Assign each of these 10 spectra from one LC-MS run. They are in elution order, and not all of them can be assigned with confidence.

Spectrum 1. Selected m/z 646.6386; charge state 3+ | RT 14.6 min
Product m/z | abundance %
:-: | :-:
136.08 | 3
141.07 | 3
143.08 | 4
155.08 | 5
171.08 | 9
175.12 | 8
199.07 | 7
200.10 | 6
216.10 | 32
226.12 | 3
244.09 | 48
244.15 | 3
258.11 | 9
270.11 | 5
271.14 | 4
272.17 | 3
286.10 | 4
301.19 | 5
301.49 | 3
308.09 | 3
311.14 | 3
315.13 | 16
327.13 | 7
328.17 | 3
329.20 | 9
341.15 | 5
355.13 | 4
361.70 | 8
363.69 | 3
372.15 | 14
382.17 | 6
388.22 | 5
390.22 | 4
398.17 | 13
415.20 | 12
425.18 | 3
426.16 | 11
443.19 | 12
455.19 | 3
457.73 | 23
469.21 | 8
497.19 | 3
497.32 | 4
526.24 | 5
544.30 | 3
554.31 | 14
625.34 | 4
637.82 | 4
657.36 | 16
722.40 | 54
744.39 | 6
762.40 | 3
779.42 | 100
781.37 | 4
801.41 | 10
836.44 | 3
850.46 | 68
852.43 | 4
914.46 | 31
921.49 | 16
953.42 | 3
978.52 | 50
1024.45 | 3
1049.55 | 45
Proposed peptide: DGPP[+15.9949]GP[+15.9949]AGNTGAP[+15.9949]GSP[+15.9949]GVSGPK - 0.30; or DGP[+15.9949]P[+15.9949]GPAGNTGAP[+15.9949]GSP[+15.9949]GVSGPK - 0.05; or anything else - 0.65
Annotation for the leading candidate: 914.46 (y10); 457.73 (y10 2+); 657.36 (y7); 801.41 (y9); 744.39 (y8); 270.11 (b3); 301.19 (y3); 388.22 (y4); 244.15 (y5 2+); 1024.45 (b12); 363.69 (y8-H2O 2+)

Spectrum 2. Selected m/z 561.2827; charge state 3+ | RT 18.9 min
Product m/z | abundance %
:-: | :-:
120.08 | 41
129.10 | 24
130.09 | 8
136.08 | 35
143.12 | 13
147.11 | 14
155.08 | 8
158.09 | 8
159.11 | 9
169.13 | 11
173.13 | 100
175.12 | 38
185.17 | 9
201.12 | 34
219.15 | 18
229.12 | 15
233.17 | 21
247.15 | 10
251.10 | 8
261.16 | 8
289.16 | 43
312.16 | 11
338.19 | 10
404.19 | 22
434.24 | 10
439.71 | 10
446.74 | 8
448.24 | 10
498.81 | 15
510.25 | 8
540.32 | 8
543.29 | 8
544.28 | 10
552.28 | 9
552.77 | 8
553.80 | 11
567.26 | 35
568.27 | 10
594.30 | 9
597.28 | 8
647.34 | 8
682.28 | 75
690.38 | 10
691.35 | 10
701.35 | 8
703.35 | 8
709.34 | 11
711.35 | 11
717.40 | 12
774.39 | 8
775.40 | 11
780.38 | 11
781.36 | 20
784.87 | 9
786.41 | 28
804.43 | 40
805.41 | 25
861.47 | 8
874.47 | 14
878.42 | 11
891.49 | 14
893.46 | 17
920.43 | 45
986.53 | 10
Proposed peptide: IFQK[+14.0157]GESPVDYDGGR - 0.65; or IFQKGE[+14.0157]SPVDYDGGR - 0.20; or anything else - 0.15
Annotation for the leading candidate: 682.28 (y6); 289.16 (y3); 120.08 (imm F); 804.43 (b7); 175.12 (y1); 567.26 (y5); 136.08 (imm Y); 786.41 (b7-H2O); 404.19 (y4); 233.17 (a2); 781.36 (y7); 717.40 (b6); 878.42 (y8); 312.16 (internal PVD); 711.35 (y13 2+); 439.71 (y8 2+); 784.87 (y14 2+); 158.09 (y1-NH3); 261.16 (b2)

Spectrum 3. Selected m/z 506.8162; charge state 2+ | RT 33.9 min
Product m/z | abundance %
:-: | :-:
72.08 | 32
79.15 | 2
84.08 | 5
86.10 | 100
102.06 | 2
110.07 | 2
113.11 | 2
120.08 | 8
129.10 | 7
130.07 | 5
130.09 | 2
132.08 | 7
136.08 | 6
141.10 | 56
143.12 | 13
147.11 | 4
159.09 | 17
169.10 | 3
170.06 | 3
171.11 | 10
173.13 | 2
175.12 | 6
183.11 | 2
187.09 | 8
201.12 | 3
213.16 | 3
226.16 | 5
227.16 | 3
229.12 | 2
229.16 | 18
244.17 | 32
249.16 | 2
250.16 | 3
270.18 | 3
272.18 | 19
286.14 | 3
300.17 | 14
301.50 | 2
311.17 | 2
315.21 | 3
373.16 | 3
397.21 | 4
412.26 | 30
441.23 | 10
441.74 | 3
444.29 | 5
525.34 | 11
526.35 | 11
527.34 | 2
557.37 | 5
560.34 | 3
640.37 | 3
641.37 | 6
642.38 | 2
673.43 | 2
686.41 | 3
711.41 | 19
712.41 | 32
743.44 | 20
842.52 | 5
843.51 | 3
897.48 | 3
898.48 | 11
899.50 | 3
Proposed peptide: GLVGEIIK[+27.9949]R - 0.75; or anything else - 0.25
Annotation: 86.10 (imm L/I); 72.08 (imm V); 743.44 (y6); 143.12 (a2); 171.11 (b2); 175.12 (y1); 842.52 (y7); 557.37 (y4); 444.29 (y3); 286.14 (internal VGE); 270.18 (b3); 102.06 (imm E)

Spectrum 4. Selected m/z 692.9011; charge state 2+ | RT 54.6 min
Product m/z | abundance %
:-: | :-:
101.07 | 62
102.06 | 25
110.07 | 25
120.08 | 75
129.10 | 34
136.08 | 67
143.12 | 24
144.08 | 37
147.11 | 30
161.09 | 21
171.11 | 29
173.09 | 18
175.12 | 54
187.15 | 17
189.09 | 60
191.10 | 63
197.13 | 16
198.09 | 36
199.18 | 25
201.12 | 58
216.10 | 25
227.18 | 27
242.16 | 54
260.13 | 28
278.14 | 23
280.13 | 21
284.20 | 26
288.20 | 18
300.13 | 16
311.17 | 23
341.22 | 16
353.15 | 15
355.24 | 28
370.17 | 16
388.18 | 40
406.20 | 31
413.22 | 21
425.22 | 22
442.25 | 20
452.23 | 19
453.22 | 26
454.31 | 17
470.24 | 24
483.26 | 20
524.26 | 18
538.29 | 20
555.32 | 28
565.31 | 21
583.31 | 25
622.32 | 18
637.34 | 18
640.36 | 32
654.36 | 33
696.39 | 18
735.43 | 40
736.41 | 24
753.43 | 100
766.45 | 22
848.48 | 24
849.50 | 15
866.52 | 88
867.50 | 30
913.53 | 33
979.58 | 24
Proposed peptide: IGGGQGIAVIIQSTA - 0.99
Formula: C60H105N17O20
Calculated mass: 1383.7722 Da
Bond coverage: 9 of 14
Termini: one end was not made by the enzyme
Order not fixed by the main ion series: I1-G2, G3-Q5, I7-A8, T14-A15
Annotation: 753.43 (b9); 866.52 (b10); 191.10 (y2); 101.07 (imm Q); 654.36 (b8); 406.20 (y4); 171.11 (b2); 355.24 (internal IIQ); 260.13 (y3-H2O); 284.20 (internal IAV); 453.22 (b6-NH3); 470.24 (b6); 736.41 (b9-NH3); 143.12 (a2); 278.14 (y3); 565.31 (b7-H2O); 413.22 (b5); 452.23 (b6-H2O); 637.34 (b8-NH3); 173.09 (y2-H2O); 341.22 (internal GIAV); 849.50 (b10-NH3)

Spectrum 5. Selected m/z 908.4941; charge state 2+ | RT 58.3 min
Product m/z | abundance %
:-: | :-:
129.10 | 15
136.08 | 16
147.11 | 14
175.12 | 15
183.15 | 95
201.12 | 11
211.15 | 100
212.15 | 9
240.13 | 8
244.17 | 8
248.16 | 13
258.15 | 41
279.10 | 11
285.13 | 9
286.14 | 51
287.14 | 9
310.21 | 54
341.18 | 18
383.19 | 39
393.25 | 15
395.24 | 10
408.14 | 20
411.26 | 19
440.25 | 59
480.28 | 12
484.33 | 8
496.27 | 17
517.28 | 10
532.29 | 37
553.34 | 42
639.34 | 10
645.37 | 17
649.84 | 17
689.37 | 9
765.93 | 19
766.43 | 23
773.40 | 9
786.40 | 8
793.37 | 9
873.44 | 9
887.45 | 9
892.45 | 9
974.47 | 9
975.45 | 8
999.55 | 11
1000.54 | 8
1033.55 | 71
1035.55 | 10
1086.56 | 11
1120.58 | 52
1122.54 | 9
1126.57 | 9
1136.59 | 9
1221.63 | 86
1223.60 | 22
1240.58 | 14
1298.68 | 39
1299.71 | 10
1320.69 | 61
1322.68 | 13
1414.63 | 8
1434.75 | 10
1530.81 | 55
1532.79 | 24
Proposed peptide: [+27.9949]-SGIPIVTSPYQIHFTK - 0.85; or anything else - 0.15
Formula: C85H130N20O24
Calculated mass: 1814.9567 Da
Bond coverage: 11 of 15
Order not fixed by the main ion series: S1-I3, P9-Q11
Annotation: 211.15 (internal IP); 183.15 (internal IP-CO); 1221.63 (y10); 1033.55 (y8); 1320.69 (y11); 1530.81 (y13); 310.21 (internal PIV); 1120.58 (y9); 286.14 (b3); 258.15 (a3); 383.19 (b4); 532.29 (y4); 765.93 (y13 2+); 411.26 (internal PIVT); 496.27 (b5); 645.37 (y5); 136.08 (imm Y); 129.10 (y1-H2O); 147.11 (y1); 248.16 (y2); 201.12 (internal VT); 395.24 (y3); 517.28 (y8 2+); 285.13 (internal HF); 786.40 (internal PYQIHF)

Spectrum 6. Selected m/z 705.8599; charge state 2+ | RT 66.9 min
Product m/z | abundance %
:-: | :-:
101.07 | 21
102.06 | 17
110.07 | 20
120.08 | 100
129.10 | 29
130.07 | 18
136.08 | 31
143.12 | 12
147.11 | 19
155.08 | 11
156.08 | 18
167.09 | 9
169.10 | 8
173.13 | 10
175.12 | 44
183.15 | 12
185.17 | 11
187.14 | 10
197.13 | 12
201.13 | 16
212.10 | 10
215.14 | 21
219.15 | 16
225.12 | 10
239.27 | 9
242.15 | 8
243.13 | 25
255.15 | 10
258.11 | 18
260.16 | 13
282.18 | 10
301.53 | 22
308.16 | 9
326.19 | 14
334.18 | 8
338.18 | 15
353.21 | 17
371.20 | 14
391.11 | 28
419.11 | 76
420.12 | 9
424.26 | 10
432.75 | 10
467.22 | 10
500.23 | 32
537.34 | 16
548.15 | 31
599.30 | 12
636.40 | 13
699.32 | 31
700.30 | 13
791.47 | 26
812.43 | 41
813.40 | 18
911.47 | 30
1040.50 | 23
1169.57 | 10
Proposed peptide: [+27.9949]-TLQEVLTMEYR - 0.90
Formula: C61H99N15O21S
Calculated mass: 1409.6861 Da
Bond coverage: 8 of 10
Order not fixed by the main ion series: T1-L2, T7-M8
Annotation: 175.12 (y1); 500.23 (b4); 136.08 (imm Y); 699.32 (y5); 911.47 (y7); 243.13 (b2); 1040.50 (y8); 101.07 (imm Q); 215.14 (a2); 102.06 (a1); 338.18 (y2); 371.20 (b3); 599.30 (b5); 467.22 (y3); 225.12 (b2-H2O)

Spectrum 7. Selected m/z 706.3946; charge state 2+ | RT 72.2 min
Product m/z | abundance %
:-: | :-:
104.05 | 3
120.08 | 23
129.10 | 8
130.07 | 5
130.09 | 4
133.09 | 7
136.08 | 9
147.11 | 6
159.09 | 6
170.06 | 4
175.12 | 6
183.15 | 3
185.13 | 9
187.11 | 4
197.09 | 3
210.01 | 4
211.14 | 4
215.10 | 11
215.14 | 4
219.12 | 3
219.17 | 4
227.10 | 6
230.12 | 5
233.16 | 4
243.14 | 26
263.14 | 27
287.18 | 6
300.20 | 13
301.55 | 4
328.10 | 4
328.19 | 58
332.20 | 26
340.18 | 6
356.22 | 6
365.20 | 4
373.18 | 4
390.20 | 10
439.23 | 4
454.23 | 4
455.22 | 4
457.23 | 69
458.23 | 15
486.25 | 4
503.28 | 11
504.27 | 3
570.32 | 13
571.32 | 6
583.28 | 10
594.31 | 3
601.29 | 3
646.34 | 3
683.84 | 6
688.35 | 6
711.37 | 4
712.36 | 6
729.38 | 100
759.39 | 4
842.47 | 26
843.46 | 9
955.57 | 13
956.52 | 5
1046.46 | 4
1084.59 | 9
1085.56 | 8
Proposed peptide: [+27.9949]-SVLELIPELNEK - 0.90
Formula: C63H106N14O22
Calculated mass: 1410.7606 Da
Bond coverage: 8 of 11
Order not fixed by the main ion series: S1-V2, P7-E8, N10-E11
Annotation: 729.38 (y6); 457.23 (b4); 328.19 (b3); 842.47 (y7); 243.14 (internal LE); 570.32 (b5); 300.20 (a3); 215.10 (b2); 503.28 (y4); 390.20 (y3); 1084.59 (y9); 129.10 (y1-H2O); 712.36 (y6-NH3); 227.10 (internal PE); 147.11 (y1); 356.22 (internal LEL); 187.11 (a2); 373.18 (y3-NH3); 711.37 (y6-H2O); 486.25 (y4-NH3); 211.14 (internal IP); 454.23 (internal PELN); 130.09 (y1-NH3); 365.20 (y6 2+); 197.09 (b2-H2O)

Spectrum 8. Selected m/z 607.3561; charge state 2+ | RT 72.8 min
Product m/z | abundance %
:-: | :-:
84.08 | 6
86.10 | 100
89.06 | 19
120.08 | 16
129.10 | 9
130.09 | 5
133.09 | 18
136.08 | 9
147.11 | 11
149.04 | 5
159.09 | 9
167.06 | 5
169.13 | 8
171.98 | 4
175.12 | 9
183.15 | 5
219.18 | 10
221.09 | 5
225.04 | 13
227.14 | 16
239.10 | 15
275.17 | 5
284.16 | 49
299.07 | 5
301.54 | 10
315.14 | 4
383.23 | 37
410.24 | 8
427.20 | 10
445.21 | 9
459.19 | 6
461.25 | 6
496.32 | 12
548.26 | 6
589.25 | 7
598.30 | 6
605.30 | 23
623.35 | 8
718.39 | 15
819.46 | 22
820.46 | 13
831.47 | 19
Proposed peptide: [+27.9949]-VVGVLLGSWQK - 0.90
Formula: C57H92N14O15
Calculated mass: 1212.6867 Da
Bond coverage: 8 of 10
Order not fixed by the main ion series: V1-V2, G7-S8
Annotation: 86.10 (imm L/I); 284.16 (b3); 383.23 (b4); 605.30 (y5); 831.47 (y7); 227.14 (b2); 718.39 (y6); 496.32 (b5); 147.11 (y1); 129.10 (y1-H2O); 159.09 (imm W); 84.08 (imm K-NH3); 461.25 (y3); 130.09 (y1-NH3); 275.17 (y2); 315.14 (internal WQ)

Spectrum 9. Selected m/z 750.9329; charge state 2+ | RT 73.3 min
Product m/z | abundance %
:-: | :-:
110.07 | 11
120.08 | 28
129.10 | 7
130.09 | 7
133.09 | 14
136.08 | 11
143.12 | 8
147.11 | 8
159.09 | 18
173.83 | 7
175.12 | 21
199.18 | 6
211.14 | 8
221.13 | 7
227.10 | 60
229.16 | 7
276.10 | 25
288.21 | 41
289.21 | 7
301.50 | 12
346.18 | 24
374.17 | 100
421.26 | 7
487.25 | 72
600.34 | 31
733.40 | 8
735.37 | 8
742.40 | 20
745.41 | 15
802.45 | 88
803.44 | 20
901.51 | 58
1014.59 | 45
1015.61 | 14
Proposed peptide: [+27.9949]-TPFLLVGTQIDLR - 0.85; or anything else - 0.15
Formula: C69H113N17O20
Calculated mass: 1499.8348 Da
Bond coverage: 8 of 12
Order not fixed by the main ion series: T1-P2, T8-D11
Annotation: 374.17 (b3); 802.45 (y7); 487.25 (b4); 227.10 (b2); 901.51 (y8); 1014.59 (y9); 288.21 (y2); 600.34 (b5); 120.08 (imm F); 346.18 (a3); 175.12 (y1); 742.40 (p-NH3 2+); 745.41 (y6)

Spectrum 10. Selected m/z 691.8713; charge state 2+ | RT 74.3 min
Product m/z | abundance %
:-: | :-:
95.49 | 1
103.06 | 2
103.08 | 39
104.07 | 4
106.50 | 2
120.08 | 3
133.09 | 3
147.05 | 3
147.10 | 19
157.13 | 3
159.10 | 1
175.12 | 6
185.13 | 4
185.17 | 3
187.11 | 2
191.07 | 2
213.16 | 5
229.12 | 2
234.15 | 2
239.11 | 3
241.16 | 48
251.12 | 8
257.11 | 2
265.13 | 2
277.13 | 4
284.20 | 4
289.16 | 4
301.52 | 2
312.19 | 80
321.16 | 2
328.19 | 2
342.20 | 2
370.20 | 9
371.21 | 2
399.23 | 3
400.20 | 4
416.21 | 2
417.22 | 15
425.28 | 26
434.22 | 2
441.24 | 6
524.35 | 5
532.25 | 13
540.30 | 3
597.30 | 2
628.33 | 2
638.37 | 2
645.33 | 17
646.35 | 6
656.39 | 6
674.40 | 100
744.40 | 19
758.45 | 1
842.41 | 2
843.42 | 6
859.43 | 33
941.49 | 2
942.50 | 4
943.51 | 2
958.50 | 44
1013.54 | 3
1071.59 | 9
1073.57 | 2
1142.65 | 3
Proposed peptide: [+27.9949]-DLLAVVFYGTEK - 0.40; or anything else - 0.60
Annotation: 370.20 (b3); 441.24 (b4); 843.42 (y7); 942.50 (y8); 1013.54 (y9); 120.08 (imm F); 540.30 (b5); 434.22 (y4); 597.30 (y5); 342.20 (a3); 257.11 (b2); 416.21 (y4-H2O); 229.12 (a2)

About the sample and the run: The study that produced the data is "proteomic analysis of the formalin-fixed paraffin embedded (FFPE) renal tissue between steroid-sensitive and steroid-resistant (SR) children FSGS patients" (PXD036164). The sample material stems from Homo sapiens. Experimental condition: material: kidney biopsy, formalin-fixed paraffin-embedded; clinical group: focal segmental glomerulosclerosis (children). Proteolytic enzyme: trypsin. Acquired on Q Exactive HF with HCD.